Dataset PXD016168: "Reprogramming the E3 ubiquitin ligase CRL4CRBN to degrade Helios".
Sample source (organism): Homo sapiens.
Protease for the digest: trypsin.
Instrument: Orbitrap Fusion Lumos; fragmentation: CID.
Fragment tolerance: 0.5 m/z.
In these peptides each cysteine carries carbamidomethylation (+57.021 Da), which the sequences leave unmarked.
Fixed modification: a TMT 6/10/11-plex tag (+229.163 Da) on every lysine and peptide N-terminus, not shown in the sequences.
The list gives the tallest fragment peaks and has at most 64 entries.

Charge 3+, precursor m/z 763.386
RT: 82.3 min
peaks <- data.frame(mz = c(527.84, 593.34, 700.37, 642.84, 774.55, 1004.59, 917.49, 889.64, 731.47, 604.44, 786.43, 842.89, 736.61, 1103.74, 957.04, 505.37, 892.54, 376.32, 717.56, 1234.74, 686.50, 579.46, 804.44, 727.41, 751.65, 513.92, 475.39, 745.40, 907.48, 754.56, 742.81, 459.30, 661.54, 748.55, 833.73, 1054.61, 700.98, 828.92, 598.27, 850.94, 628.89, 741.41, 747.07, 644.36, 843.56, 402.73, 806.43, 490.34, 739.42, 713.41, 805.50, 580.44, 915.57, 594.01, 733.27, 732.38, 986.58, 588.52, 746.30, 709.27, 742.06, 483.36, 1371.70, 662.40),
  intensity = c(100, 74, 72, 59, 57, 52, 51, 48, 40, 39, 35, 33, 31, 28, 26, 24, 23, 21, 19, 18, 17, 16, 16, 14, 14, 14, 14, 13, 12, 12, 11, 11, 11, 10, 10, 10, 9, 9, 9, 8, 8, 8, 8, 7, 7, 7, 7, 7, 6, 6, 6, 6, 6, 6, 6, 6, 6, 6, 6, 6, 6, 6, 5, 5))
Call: NDANCIHMVDN(deam)GIVEK
Est. probability: 0.99
PTMs: deamidation on N11
Calculated mass: 2287.1342 Da
Bond coverage: 13 of 15
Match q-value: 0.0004
Source protein: Rap1 GTPase-GDP dissociation stimulator 1 (RAP1GDS1, P52306)
Taxon: Homo sapiens
Measured neutral mass: 2287.136 Da
Residues whose order the peaks leave open: N1-D2, A3-N4
Matched peaks:
376.32  y1
505.37  y2
604.44  y3
717.56  y4
774.55  y5
889.64  y6
1004.59  y7
1103.74  y8
1234.74  y9
1371.70  y10
686.50  y10^2
742.81  y11^2
915.57  y14^2
459.30  b2
644.36  b4
804.44  b5
402.73  b5^2
917.49  b6
1054.61  b7
527.84  b7^2
593.34  b8^2
642.84  b9^2
700.37  b10^2
842.89  b13^2
892.54  b14^2
957.04  b15^2
986.58  y7-H2O
786.43  b12^2 or b5-H2O
805.50  b5 iso1